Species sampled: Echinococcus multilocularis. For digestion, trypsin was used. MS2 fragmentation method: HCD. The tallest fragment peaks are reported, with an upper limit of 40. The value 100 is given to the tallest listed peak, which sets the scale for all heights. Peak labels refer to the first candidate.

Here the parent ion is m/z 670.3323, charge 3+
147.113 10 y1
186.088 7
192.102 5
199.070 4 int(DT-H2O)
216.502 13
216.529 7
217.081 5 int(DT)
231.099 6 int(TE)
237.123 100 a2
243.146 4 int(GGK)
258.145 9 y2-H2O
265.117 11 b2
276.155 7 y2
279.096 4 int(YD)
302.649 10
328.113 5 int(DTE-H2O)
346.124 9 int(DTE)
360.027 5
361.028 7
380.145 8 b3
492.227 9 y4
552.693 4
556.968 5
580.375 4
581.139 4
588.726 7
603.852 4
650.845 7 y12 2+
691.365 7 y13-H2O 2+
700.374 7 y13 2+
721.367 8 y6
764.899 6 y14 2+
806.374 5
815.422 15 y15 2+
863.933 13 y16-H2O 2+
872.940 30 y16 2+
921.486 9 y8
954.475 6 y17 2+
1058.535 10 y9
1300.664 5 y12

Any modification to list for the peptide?
None to report.

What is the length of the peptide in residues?
18 residues.

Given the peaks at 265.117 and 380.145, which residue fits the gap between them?
Taking the difference yields 115.028, in agreement with aspartate (D), residue mass 115.027.

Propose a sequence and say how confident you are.
TYDTEVGGKHTVTKSEEK
Certainty: very strong, 99%